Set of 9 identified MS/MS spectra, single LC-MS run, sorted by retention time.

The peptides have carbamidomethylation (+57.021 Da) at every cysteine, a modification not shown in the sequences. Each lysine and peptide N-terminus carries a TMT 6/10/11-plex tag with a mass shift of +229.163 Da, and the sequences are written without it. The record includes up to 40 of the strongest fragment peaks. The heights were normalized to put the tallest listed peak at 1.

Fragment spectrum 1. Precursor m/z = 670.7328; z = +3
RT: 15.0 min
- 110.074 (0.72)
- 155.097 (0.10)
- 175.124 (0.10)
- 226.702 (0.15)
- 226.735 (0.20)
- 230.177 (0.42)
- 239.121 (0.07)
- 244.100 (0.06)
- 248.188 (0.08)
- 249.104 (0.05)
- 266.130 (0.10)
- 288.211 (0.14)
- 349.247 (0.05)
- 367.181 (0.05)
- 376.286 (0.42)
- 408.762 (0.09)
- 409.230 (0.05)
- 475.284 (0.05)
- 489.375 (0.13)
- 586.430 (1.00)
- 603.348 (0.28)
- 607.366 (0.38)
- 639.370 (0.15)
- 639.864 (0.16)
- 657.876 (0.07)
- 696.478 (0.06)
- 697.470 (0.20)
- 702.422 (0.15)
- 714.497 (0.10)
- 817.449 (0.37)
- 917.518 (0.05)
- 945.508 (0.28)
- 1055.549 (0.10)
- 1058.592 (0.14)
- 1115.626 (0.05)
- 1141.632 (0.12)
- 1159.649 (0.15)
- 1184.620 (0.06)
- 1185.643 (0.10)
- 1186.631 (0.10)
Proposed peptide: STGQVDQLTHQPIK
Reliability: 99%
Matched peaks:
ion	m/z
y3	586.430
immonium H	110.074
intact tag	230.177
y1	376.286
b6	817.449
b4	603.348
b7	945.508
y4-NH3	697.470
b5	702.422
b9	1159.649
b8	1058.592
y2	489.375
b9-H2O	1141.632
y4	714.497
int(HQ)	266.130
int(TH)	239.121
y4-H2O	696.478
int(DQ)	244.100
b3	475.284
int(THQ)	367.181
a7	917.518

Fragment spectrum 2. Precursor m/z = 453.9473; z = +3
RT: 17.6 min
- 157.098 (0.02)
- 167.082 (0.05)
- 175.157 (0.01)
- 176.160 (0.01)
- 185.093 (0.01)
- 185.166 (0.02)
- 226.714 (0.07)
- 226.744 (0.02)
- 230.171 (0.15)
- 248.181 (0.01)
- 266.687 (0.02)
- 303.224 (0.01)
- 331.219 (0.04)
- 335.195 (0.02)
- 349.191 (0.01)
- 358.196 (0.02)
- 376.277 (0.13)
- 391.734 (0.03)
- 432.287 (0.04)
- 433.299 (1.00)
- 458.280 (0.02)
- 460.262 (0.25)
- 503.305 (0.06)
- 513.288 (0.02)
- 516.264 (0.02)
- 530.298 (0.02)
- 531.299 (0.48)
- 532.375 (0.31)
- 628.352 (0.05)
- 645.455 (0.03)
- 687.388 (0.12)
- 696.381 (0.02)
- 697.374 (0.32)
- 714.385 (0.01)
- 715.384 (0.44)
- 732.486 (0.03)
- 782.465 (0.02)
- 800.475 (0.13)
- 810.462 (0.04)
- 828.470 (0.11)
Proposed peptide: TEAPSLVGK
Reliability: 90%
Matched peaks:
ion	m/z
y2	433.299
b3	531.299
b5	715.384
b5-H2O	697.374
b2	460.262
intact tag	230.171
y1	376.277
a6	800.475
a5	687.388
b6	828.470
a3	503.305
b4	628.352
int(PS-H2O)	167.082
b1	331.219
b6-H2O	810.462
y4	645.455
y5	732.486
b3-H2O	513.288
int(VG)	157.098
y3++	266.687
int(PS)	185.093
a1	303.224

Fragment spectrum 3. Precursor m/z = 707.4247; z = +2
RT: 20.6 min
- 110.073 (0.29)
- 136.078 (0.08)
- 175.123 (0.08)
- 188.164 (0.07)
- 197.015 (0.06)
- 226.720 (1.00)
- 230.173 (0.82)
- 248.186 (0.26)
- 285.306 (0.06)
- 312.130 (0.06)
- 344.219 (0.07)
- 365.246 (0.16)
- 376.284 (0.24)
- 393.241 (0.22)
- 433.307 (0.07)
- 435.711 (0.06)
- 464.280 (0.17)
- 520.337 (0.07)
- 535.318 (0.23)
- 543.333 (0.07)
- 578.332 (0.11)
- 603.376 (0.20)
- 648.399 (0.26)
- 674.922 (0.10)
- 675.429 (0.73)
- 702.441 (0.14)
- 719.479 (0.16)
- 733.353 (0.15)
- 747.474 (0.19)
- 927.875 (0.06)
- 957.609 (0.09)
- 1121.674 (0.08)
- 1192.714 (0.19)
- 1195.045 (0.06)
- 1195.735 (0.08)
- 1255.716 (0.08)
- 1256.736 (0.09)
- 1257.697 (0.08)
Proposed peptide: YAALVM(+15.99)SGK
Reliability: 99%
Matched peaks:
ion	m/z
intact tag	230.173
p-CH4SO++	675.429
b4	648.399
y1	376.284
b3	535.318
b1	393.241
y4-CH4SO	603.376
b5	747.474
b2	464.280
a5	719.479
a1	365.246
y5-CH4SO	702.441
y8-CH4SO	957.609
immonium Y	136.078
y3	520.337
y2	433.307

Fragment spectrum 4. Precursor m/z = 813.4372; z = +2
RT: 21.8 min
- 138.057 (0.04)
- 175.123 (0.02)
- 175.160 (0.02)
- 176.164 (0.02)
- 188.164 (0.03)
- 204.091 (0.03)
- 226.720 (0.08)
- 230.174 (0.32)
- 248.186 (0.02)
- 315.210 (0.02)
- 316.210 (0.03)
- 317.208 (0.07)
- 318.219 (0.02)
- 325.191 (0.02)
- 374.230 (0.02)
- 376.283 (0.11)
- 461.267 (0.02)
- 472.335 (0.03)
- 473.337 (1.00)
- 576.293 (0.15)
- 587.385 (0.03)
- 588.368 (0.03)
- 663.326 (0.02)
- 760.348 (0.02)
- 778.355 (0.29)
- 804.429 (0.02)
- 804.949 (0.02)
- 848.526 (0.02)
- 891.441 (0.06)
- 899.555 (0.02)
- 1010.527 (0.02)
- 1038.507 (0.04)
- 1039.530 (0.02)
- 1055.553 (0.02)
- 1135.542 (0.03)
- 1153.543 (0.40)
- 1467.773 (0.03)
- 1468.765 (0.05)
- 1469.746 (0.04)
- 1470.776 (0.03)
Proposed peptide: SGSDSDIFDPK
Reliability: 99%
Matched peaks:
ion	m/z
y2	473.337
b9	1153.543
intact tag	230.174
b6	778.355
b4	576.293
y1	376.283
b1	317.208
b7	891.441
b8	1038.507
y3	588.368
b3	461.267
b6-H2O	760.348
b5	663.326
b2	374.230
p-H2O++	804.429
y5	848.526
a8	1010.527

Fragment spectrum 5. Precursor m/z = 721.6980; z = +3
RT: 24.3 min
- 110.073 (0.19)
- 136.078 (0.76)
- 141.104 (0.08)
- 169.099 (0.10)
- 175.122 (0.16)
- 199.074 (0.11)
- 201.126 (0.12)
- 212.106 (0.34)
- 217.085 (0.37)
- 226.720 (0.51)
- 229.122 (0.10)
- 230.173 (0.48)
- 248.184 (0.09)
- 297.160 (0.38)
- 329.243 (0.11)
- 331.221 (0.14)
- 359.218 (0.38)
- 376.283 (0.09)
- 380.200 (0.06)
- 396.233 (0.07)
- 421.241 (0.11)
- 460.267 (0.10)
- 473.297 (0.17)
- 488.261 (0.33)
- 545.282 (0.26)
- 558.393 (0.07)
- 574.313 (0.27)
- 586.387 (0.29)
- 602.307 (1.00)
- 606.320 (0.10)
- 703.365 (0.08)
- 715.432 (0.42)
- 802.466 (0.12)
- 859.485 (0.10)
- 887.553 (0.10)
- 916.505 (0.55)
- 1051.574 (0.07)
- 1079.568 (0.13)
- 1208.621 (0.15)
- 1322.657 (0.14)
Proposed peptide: VSGLESGGYENPNPAQVES
Reliability: 99%
Matched peaks:
ion	m/z
immonium Y	136.078
b8	916.505
intact tag	230.173
b5	715.432
int(PAQ)	297.160
y2-H2O	217.085
b4	586.387
b3	473.297
b10	1208.621
b11	1322.657
b9	1079.568
b6	802.466
b1	329.243
b7	859.485
int(PAQV)	396.233
a4	558.393
a9	1051.574
int(PNPA)	380.200

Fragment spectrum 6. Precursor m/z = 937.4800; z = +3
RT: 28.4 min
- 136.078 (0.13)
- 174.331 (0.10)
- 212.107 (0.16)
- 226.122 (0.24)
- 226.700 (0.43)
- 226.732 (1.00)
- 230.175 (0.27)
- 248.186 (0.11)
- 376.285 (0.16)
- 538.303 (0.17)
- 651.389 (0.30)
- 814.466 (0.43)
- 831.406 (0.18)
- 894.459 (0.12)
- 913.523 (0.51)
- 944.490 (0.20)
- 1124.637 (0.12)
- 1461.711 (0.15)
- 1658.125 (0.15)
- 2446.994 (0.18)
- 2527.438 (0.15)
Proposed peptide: HGNIYVPNPQAETSEIWMQNPR
Reliability: 90%
Matched peaks:
ion	m/z
b6	913.523
b5	814.466
b4	651.389
intact tag	230.175
int(PQ)	226.122
y7	944.490
y6	831.406
b3	538.303
int(PN)	212.107
y12	1461.711
immonium Y	136.078
b8	1124.637

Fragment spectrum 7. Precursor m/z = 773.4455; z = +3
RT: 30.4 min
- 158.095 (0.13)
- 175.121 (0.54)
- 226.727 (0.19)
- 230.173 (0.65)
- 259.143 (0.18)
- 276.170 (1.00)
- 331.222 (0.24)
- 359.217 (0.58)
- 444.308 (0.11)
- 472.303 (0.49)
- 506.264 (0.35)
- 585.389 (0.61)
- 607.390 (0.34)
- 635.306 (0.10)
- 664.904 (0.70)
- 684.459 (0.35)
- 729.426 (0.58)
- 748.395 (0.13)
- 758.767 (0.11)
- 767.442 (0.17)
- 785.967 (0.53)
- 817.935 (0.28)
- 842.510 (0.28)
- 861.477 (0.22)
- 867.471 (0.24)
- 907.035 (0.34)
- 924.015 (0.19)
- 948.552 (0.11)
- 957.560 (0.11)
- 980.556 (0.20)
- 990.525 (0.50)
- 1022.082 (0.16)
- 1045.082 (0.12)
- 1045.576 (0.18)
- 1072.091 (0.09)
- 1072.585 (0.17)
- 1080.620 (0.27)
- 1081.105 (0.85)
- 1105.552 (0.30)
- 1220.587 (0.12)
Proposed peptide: ELLVGKDDELLETETR
Reliability: 99%
Matched peaks:
ion	m/z
y2	276.170
b8++	664.904
intact tag	230.173
b3	585.389
b9++	729.426
b1	359.217
y1	175.121
b10++	785.967
y8	990.525
b2	472.303
y4	506.264
b4	684.459
b7++	607.390
b12++	907.035
y9	1105.552
y12++	817.935
b11++	842.510
y13++	867.471
a1	331.222
y7	861.477
y15++	980.556
y14++	924.015
y2-NH3	259.143
p-H2O+++	767.442
b14++	1022.082
y6	748.395
y1-NH3	158.095
y10	1220.587
b13-H2O++	948.552
b13++	957.560
a2	444.308
y5	635.306

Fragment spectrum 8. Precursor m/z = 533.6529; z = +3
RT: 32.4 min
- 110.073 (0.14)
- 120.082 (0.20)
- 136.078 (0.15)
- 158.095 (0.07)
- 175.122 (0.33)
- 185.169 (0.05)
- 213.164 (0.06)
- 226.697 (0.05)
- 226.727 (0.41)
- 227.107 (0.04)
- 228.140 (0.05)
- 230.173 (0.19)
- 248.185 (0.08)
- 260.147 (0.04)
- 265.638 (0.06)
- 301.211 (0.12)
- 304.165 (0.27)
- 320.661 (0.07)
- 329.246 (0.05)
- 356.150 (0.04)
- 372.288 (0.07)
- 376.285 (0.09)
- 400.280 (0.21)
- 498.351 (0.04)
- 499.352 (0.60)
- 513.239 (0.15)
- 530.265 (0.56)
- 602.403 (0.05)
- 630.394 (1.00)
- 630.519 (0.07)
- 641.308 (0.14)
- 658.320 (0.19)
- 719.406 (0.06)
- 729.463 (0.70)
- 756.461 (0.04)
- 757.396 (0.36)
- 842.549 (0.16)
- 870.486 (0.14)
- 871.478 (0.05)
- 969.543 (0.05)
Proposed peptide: AVVMVIVQPEER
Reliability: 99%
Matched peaks:
ion	m/z
b4	630.394
b5	729.463
b3	499.352
y4	530.265
y6	757.396
y1	175.122
y2	304.165
b2	400.280
intact tag	230.173
y5	658.320
b6	842.549
y4-NH3	513.239
y7	870.486
b1	301.211
y1-NH3	158.095
y5-H2O++	320.661
a2	372.288
int(VI)	213.164
y4++	265.638
int(VQ)	228.140
y8	969.543
int(VI-CO)	185.169
a4	602.403
y7 iso1	871.478
int(PEE)	356.150
int(PE)	227.107

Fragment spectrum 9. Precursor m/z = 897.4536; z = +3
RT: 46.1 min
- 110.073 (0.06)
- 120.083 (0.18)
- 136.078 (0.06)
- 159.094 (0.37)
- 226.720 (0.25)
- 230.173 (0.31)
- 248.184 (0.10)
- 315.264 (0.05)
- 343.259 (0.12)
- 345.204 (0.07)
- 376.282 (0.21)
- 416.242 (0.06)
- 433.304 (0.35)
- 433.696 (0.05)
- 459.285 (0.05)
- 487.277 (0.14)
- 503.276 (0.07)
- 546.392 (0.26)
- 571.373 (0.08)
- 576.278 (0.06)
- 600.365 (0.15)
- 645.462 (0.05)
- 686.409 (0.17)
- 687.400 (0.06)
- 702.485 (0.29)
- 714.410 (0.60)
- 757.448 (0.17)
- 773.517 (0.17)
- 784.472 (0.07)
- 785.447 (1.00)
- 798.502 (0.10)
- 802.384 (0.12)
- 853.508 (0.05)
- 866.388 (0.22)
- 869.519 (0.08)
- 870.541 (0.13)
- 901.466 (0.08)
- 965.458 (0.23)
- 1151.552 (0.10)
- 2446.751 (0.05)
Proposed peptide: GTDTM(+15.99)DVWFDSGSSWAGVLGK
Reliability: 99%
Matched peaks:
ion	m/z
immonium W	159.094
y2	433.304
intact tag	230.173
y5	702.485
y3	546.392
b7	965.458
b6	866.388
y1	376.282
immonium F	120.083
y6	773.517
b6-CH4SO	802.384
b8	1151.552
b7-CH4SO	901.466
b3	503.276
y4	645.462

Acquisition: Sample origin: Arabidopsis thaliana. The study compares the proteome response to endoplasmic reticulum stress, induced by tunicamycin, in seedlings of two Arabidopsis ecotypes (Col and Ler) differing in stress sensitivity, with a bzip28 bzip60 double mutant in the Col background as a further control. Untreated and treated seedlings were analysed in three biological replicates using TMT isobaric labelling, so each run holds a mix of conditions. Conditions of this sample: material: whole seedlings. Digestion was done with trypsin. Which instrument and fragmentation? Q Exactive and HCD.